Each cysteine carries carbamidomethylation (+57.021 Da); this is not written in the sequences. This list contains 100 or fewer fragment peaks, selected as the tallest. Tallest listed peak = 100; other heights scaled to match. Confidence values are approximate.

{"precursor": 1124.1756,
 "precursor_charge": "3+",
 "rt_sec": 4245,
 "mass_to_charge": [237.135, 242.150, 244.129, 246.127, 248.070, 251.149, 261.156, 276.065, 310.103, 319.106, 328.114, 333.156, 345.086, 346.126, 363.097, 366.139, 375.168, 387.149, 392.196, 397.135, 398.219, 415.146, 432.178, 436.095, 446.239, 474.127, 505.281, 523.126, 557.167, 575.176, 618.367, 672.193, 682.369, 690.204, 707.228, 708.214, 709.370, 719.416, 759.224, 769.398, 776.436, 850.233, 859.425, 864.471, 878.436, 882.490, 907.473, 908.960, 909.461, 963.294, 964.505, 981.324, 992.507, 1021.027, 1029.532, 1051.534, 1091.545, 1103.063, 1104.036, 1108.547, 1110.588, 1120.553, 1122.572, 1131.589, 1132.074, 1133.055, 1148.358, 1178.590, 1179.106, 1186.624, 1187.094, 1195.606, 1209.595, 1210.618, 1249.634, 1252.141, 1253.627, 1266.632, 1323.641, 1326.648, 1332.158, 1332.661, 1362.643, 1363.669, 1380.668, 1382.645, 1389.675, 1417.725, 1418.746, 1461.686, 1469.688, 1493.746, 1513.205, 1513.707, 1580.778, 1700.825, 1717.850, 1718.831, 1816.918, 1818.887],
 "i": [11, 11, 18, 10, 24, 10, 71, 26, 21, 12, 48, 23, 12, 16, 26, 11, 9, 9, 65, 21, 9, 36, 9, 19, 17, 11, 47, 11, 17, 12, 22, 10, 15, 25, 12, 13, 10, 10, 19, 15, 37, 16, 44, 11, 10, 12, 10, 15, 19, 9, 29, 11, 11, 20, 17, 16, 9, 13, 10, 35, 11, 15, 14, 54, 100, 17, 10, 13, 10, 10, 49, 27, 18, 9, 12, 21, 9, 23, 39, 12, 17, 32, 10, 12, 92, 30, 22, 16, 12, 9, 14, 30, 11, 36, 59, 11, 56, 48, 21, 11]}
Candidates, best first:
1. ESESCDCLQGFQIVHSLGGGTGSGMGTLLMNK (99%)
Formula: C138H224N40O50S4
Calculated mass: 3369.5098 Da
Mass error: -1.4 ppm
Bonds covered: 27 of 31
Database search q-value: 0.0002
Protein: Tubulin beta-1 chain (Tubb1, A2AQ07)
Protein's organism: Mus musculus
Stretches of unproven order: E1-E3, Q12-I13, N31-K32
Fragment assignments: 1380.668 [y15]; 261.156 [y2]; 392.196 [y3]; 1580.778 [y17]; 1717.850 [y18]; 1131.589 [y23++]; 1187.094 [y24-NH3++]; 328.114 [b3-H2O]; 505.281 [y4]; 859.425 [y18++]; 1323.641 [y14]; 776.436 [y7]; 415.146 [b4-H2O]; 1513.707 [y29++ 13C]; 1108.547 [y11]; 1332.661 [y26++ 13C]; 1493.746 [y16]; 964.505 [y9]; 1195.606 [y24++]; 276.065 [CD internal]; 363.097 [SCD internal]; 690.204 [b6-H2O]; 248.070 [SC internal]; 333.156 [QGF internal]; 1266.632 [y13]; 618.367 [y5]; 1389.675 [y27++]; 1816.918 [y19]; 1252.141 [y25++]; 1021.027 [y21-NH3++]; 436.095 [CDC internal]; 909.461 [y19++ 13C]; 1209.595 [y12]; 244.129 [y2-NH3]; 446.239 [LQGF internal]; 1332.158 [y26++]; 1029.532 [y21++]; 850.233 [b7-H2O]; 1051.534 [y10]; 346.126 [b3]; 908.960 [y19++]; 1469.688 [y28++]; 1122.572 [y23-H2O++]; 708.214 [b6]; 1103.063 [y22++]; 575.176 [b5-H2O]; 345.086 [SCD-H2O internal]; 981.324 [b8]; 237.135 [VH internal]; 523.126 [SCDC internal]; 1513.205 [y29++]; 242.150 [LQ internal]; 1700.825 [y18-NH3]; 1362.643 [y15-H2O]; 719.416 [y6]; 907.473 [y8]; 375.168 [y3-NH3]

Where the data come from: The sample under study is from Mus musculus. Digestion was done with trypsin. Acquisition details: instrument Orbitrap Exploris 480, fragmentation HCD.